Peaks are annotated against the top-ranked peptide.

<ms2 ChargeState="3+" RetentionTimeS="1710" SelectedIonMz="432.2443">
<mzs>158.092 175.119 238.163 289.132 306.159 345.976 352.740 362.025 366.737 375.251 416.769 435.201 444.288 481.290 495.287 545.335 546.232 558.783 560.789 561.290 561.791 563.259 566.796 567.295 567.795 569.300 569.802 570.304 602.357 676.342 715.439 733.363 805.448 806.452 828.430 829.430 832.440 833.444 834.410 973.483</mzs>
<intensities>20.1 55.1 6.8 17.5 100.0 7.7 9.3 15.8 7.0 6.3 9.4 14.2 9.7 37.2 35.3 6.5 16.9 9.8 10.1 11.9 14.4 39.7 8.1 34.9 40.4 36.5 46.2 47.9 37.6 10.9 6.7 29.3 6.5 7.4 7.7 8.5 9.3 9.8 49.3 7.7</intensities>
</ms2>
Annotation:
175.119,y1 +R
306.159,y2 +M
435.201,y3 +E
563.259,y4 +Q
676.342,y5 +I
733.363,y6 +G
834.410,y7 +T
366.737,b4++
495.287,b6++ +QE
158.092,y1-NH3
289.132,y2-NH3
546.232,y4-NH3
545.335,b2-NH3
602.357,b3-NH3
715.439,b4-NH3
Leading candidate: [TMTpro]-RTGIQEMR - almost certain, 99%
Elemental formula: C47[13C]7H96N16[15N]2O16S
Calculated monoisotopic mass: 1293.7148 Da
Intensity explained: 52%
Bond coverage: 7 of 7
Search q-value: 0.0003
Protein match: Splicing factor 3B subunit 2 (SF3B2, Q13435)
Residues: 530-537
Taxon: Homo sapiens
Precursor neutral mass: 1293.711 Da

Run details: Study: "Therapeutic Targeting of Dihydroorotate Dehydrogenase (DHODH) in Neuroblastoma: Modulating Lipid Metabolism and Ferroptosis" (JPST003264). Origin (species): Homo sapiens. Cells lysed in SDC/SLS phase-transfer buffer, reduced, alkylated, Lys-C/trypsin digested, TMTpro 18-plex labelled, pooled, high-pH reversed-phase fractionated into 8 fractions; nano-LC C18 50 min gradient, Orbitrap Fusion Lumos DDA HCD MS2. Recorded for this sample: strain: SK-N-BE(2)C; material: cells; medium: DMEM with 10% fetal bovine serum; mixed conditions: Regorafenib vs DMSO vehicle, DHODH shRNA knockdown vs LacZ control; fraction: fraction 7. The protease used was trypsin. Peptides were fragmented with HCD and the spectra were recorded on Orbitrap Fusion Lumos.